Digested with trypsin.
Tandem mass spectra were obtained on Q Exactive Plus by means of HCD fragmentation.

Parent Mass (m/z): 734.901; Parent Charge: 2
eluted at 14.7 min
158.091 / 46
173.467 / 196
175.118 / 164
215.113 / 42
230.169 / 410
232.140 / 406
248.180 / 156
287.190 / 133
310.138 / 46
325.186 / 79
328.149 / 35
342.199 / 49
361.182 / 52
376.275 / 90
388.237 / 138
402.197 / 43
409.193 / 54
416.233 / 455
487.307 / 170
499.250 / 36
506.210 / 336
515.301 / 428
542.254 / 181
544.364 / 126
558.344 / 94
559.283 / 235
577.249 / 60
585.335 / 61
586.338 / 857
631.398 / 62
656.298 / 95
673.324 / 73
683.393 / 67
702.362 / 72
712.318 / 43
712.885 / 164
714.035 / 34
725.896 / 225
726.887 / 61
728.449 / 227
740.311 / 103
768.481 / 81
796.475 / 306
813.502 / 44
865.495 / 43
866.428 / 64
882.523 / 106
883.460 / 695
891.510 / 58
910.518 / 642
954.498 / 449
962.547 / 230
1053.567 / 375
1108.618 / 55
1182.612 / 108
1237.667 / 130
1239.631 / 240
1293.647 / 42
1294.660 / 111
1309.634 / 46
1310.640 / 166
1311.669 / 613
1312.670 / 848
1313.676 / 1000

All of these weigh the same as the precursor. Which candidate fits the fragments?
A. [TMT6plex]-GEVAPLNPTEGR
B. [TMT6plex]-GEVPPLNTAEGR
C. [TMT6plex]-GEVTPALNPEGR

A. Count the b and y ions that match: 18 for A, 12 for B and 12 for C.

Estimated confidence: confident, 99%
Peak identities:
* 158.091 = y1-NH3
* 175.118 = y1
* 215.113 = y2-NH3
* 230.169 = tag ion
* 232.140 = y2
* 287.190 = b1
* 310.138 = internal PTE-H2O
* 325.186 = internal PLN
* 328.149 = internal PTE
* 361.182 = y3
* 388.237 = a2
* 416.233 = b2
* 487.307 = a3
* 515.301 = b3
* 542.254 = y5-NH3
* 558.344 = a4
* 559.283 = y5
* 586.338 = b4
* 656.298 = y6-NH3
* 673.324 = y6
* 683.393 = b5
* 725.896 = parent-H2O++
* 768.481 = a6
* 796.475 = b6
* 866.428 = y8-NH3
* 882.523 = a7
* 883.460 = y8
* 910.518 = b7
* 954.498 = y9
* 1053.567 = y10
* 1108.618 = b9
* 1182.612 = y11
* 1237.667 = b10